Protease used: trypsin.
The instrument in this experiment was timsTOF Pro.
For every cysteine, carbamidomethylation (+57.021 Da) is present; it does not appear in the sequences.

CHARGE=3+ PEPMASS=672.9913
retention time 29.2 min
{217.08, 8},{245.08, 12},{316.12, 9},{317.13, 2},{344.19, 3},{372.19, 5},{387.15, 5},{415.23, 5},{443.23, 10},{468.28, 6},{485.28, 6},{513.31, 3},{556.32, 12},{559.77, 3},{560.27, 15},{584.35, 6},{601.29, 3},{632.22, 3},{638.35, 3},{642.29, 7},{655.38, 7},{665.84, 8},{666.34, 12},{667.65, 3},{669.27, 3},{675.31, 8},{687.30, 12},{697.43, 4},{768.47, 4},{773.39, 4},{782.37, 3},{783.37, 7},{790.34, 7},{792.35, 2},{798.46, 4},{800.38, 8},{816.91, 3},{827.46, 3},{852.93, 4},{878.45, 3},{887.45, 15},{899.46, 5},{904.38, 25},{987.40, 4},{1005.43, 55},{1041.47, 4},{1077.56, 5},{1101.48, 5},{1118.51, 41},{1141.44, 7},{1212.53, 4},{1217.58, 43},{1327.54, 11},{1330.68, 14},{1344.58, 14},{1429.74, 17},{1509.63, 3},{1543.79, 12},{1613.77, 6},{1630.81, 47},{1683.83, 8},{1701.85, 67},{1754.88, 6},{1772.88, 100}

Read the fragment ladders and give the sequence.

Precursor m/z 672.9913 at 3+ works out to 2015.952 Da neutral mass.

y ions: C-terminus first, starting mass water plus a proton (19.018):
y(n) 675.31: +656.29 = a gap, left open
y(n) 790.34: +115.03 = D
y(n) 904.38: +114.04 = N
y(n) 1005.43: +101.05 = T
y(n) 1118.51: +113.08 = L/I
y(n) 1217.58: +99.07 = V
y(n) 1330.68: +113.10 = L/I
y(n) 1429.74: +99.06 = V
y(n) 1543.79: +114.05 = N
y(n) 1630.81: +87.02 = S
y(n) 1701.85: +71.04 = A
y(n) 1772.88: +71.03 = A
From the final y ion to the full peptide (MH+): 244.08 = possibly D + E, or M(+15.99) + P

Reading the b ions from the N-terminus, with a proton (1.007) as the start:
b2 245.08: +244.07 = possibly D + E, or M(+15.99) + P
b3 316.12: +71.04 = A
b4 387.15: +71.03 = A
b(n) 687.30: +300.15 = a gap, left open
b(n) 800.38: +113.08 = L/I
b(n) 899.46: +99.08 = V

What the steps support is [gap 244.07]AASNVLVLTND[gap 656.29]; they leave the rest open. L = Leu or Ile.

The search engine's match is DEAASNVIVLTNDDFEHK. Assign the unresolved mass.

- DE: calculated 244.070, observed 244.07
- DFEHK: calculated 656.292, observed 656.29
The peptide's calculated mass is 2015.944 Da.

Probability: 99%
Labelled peaks:
* 1772.88 = y16+
* 1701.85 = y15+
* 1005.43 = y8+
* 1630.81 = y14+
* 1217.58 = y10+
* 1118.51 = y9+
* 904.38 = y7+
* 1429.74 = y12+
* 1330.68 = y11+
* 1543.79 = y13+
* 687.30 = b7+
* 245.08 = b2+
* 666.34 = y11++ M+1
* 316.12 = b3+
* 800.38 = b8+
* 675.31 = y5+
* 1683.83 = y15-H2O+
* 665.84 = y11++
* 217.08 = a2+
* 783.37 = b8-NH3+
* 790.34 = y6+
* 1613.77 = y14-NH3+
* 1754.88 = y16-H2O+
* 899.46 = b9+
* 1101.48 = y9-NH3+
* 387.15 = b4+
* 987.40 = y8-H2O+
* 559.77 = y9++
* 878.45 = y16-NH3++
* 782.37 = b8-H2O+